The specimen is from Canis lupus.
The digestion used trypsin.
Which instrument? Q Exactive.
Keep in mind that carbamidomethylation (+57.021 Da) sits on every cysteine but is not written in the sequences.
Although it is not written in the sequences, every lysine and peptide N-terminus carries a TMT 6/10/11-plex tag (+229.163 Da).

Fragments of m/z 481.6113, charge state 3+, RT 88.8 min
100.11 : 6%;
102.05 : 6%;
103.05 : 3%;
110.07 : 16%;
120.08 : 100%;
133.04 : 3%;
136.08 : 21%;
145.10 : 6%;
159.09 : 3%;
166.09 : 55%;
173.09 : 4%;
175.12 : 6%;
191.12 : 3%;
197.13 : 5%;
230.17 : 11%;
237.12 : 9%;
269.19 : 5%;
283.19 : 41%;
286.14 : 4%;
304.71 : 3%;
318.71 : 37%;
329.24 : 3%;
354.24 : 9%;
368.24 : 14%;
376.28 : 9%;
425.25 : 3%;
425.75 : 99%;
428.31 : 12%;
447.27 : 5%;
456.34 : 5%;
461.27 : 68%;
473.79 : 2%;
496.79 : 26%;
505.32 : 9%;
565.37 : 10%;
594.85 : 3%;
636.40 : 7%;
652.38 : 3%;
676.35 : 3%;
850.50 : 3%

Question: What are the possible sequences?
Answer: VVHAVDAALTAF (very high)

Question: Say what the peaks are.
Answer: imm. F = 120.08 | b6^2 = 425.75 | b7^2 = 461.27 | y1 = 166.09 | b3^2 = 283.19 | b4^2 = 318.71 | b8^2 = 496.79 | imm. H = 110.07 | b5^2 = 368.24 | b2 = 428.31 | tag ion = 230.17 | b3 = 565.37 | y2 = 237.12 | b4 = 636.40 | internal-TA-CO = 145.10 | internal-TA = 173.09 | internal-AVD = 286.14 | b1 = 329.24 | b10-H2O^2 = 594.85 | b6 = 850.50

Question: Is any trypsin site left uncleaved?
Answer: Zero.